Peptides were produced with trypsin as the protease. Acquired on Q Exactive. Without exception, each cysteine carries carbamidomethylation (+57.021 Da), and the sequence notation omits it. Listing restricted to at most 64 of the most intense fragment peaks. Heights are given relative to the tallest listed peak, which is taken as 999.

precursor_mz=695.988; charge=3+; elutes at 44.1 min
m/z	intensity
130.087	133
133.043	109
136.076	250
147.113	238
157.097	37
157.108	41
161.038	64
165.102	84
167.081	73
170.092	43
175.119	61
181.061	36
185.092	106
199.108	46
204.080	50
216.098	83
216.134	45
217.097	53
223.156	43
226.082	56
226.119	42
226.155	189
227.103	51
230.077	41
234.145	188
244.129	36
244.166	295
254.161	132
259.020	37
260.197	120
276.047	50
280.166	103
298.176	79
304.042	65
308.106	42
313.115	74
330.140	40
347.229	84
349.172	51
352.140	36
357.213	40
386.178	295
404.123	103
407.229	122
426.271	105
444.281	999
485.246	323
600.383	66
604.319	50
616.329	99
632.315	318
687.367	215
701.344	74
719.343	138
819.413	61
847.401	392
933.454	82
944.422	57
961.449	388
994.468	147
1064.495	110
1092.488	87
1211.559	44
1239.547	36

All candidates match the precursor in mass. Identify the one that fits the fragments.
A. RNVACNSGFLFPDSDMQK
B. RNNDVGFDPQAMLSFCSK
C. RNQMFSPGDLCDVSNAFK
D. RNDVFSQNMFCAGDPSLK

It's D: RNDVFSQNMFCAGDPSLK. Per candidate, the matched b and y ions number 1 for A, 2 for B, 1 for C and 15 for D.

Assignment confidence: 99%
Fragment ions:
| m/z | ion |
|---|---|
| 444.281 | y4 |
| 847.401 | b7 |
| 961.449 | b8 |
| 485.246 | b4 |
| 632.315 | b5 |
| 386.178 | b3 |
| 147.113 | y1 |
| 687.367 | y7 |
| 994.468 | y9 |
| 719.343 | b6 |
| 130.087 | y1-NH3 |
| 260.197 | y2 |
| 1064.495 | a9 |
| 133.043 | immonium C(cam) |
| 185.092 | int(PS) |
| 426.271 | y4-H2O |
| 280.166 | int(PSL-H2O) |
| 404.123 | int(CAGD) |
| 616.329 | y6 |
| 1092.488 | b9 |
| 347.229 | y3 |
| 216.098 | int(SQ) |
| 933.454 | a8 |
| 298.176 | int(PSL) |
| 167.081 | int(PS-H2O) |
| 819.413 | a7 |
| 944.422 | b8-NH3 |
| 604.319 | a5 |
| 1211.559 | a10 |
| 308.106 | int(FC) |
| 230.077 | int(ND) |
| 330.140 | int(SQN) |
| 157.097 | int(PS-CO) |
| 1239.547 | b10 |